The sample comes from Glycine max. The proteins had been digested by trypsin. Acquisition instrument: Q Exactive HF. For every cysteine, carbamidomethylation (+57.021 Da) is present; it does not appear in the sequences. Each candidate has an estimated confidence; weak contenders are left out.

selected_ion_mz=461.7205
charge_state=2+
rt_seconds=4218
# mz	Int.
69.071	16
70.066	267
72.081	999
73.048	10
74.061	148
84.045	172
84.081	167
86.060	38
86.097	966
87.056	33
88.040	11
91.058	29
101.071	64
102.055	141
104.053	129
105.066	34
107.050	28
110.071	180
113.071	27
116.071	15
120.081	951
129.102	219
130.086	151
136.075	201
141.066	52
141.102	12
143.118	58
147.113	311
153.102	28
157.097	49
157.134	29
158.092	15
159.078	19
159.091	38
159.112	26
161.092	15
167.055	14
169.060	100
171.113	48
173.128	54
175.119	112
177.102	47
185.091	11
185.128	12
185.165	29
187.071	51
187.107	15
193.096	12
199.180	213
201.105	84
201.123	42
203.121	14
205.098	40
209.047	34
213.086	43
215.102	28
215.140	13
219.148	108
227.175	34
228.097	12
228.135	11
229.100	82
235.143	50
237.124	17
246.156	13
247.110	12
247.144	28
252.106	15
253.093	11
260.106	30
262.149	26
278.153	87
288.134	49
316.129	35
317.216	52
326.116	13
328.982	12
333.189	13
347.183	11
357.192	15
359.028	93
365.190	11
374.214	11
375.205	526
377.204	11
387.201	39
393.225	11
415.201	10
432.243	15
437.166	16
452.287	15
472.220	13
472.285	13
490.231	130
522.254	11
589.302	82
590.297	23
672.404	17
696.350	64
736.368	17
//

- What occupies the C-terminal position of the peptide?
  The residue is lysine (K).

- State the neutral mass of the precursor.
  M = (m/z − 1.00728) × 2 = 921.426 Da.

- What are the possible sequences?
  #1 EGFVDPMK (0.99)

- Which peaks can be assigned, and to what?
  70.07 = P immonium, 72.08 = V immonium, 84.05 = E-18 immonium, 84.08 = K-17 immonium, 88.04 = D immonium, 102.06 = a1, 104.05 = M immonium, 120.08 = F immonium, 129.10 = y1-18, 130.09 = y1-17, 147.11 = y1, 159.08 = a2, 169.06 = b2-18, 177.10 = int(GF-28), 185.09 = int(DP-28), 187.07 = b2, 187.11 = int(VD-28), 201.11 = int(PM-28), 205.10 = int(GF), 213.09 = int(DP), 215.10 = int(VD), 219.15 = int(FV-28), 229.10 = int(PM), 247.14 = int(FV), 278.15 = y2, 316.13 = b3-18, 357.19 = y3-18, 375.21 = y3, 415.20 = b4-18, 472.22 = y4-18, 490.23 = y4, 589.30 = y5, 736.37 = y6

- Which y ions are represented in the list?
  y1, y2, y3, y4, y5 and y6.